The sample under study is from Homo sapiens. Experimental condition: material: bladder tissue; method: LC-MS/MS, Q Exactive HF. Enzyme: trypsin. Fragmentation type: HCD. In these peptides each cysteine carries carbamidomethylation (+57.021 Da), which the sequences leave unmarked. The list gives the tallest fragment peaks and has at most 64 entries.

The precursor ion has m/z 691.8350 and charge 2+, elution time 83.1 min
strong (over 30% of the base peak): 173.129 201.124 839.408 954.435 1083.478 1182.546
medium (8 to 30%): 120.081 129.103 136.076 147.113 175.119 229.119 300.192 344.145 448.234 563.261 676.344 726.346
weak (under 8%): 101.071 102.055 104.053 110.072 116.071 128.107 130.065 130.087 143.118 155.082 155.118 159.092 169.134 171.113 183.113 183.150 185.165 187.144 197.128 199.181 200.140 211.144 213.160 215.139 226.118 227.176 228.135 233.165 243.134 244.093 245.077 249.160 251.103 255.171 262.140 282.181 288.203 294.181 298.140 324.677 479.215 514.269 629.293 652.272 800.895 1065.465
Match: SIVEDYLDCIR - 0.99
Mods: only the fixed ones
Precursor error: +0.5 ppm
Protein: Pleckstrin homology domain-containing family G member 1 (PLEKHG1, Q9ULL1)
Position in protein: 134-144
Order not shown by the fragments: S1-I2
Ions assigned:
175.119 y_1
288.203 y_2
448.234 y_3
563.261 y_4
676.344 y_5
839.408 y_6
954.435 y_7
1083.478 y_8
1182.546 y_9
201.124 b_2
300.192 b_3
1065.465 y_8-18
183.113 b_2-18
282.181 b_3-18
173.129 a_2
185.165 int(IV-28)
213.160 int(IV)
229.119 int(VE)
245.077 int(ED)
344.145 int(VED)
102.055 immonium E
136.076 immonium Y